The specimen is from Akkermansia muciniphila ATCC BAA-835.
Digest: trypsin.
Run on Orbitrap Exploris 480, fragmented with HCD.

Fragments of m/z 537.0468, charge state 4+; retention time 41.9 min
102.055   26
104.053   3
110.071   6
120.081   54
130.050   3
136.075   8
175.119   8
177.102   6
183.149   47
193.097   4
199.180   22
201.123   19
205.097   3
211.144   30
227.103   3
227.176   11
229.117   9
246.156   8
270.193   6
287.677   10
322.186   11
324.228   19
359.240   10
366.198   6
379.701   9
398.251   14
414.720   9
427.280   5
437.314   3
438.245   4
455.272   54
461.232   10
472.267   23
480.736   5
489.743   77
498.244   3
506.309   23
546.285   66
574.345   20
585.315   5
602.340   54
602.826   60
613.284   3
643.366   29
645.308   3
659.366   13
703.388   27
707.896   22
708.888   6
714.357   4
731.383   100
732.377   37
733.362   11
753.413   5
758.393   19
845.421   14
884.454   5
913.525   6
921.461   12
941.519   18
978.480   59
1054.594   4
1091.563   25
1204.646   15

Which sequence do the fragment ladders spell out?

At charge 4+, a precursor m/z of 537.0468 gives a neutral mass of 2144.158 Da.

The y-ion series, read from the C-terminus, with a start of 19.018 (water plus a proton):
y1 175.119: +156.101 = R
y2 246.156: +71.037 = A
y3 359.240: +113.084 = L/I
y4 506.309: +147.069 = F
y5 643.366: +137.057 = H
y6 758.393: +115.027 = D
y7 921.461: +163.068 = Y
y8 978.480: +57.019 = G
y9 1091.563: +113.083 = L/I
y10 1204.646: +113.083 = L/I
Mass difference, last y ion to MH+: 940.52 = an open gap

From a start of one proton (1.007), the b ions read from the N-terminal end:
b2 270.193: +269.186 = perhaps L/I + R (order unknown)
b3 398.251: +128.058 = Q
b4 455.272: +57.021 = G
b5 602.340: +147.068 = F
b6 731.383: +129.043 = E
b8 941.519: +210.136 = perhaps L/I + P (order unknown)

What the steps support is (269.186 Da)QGFE(210.136 Da)LLGYDHFLAR; they leave the rest open. I and L are not distinguished.

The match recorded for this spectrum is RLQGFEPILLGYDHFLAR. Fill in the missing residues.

RL accounts for the 269.186 gap (calc. 269.185).
PI accounts for the 210.136 gap (calc. 210.137).
Total: 2144.153 Da calculated, 2144.158 Da from the precursor.

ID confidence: 99%
Peak identities:
102.06  imm E
110.07  imm H
120.08  imm F
136.08  imm Y
175.12  y1
177.10  int GF-CO
183.15  int PI-CO
199.18  int IL-CO
205.10  int GF
211.14  int PI
227.10  int EP
227.18  int IL
246.16  y2
270.19  b2
322.19  y5^2
324.23  int PIL
359.24  y3
366.20  b6^2
379.70  y6^2
398.25  b3
414.72  b7^2
427.28  a4
437.31  int PILL
438.25  b4-NH3
455.27  b4
461.23  y7^2
472.27  y12^3
480.74  y8-H2O^2
489.74  y8^2
506.31  y4
546.29  y9^2
574.35  a5
585.32  b5-NH3
602.34  b5
602.83  y10^2
643.37  y5
659.37  y11^2
703.39  a6
707.90  y12^2
714.36  b6-NH3
731.38  b6
758.39  y6
913.53  a8
921.46  y7
941.52  b8
978.48  y8
1091.56  y9
1204.65  y10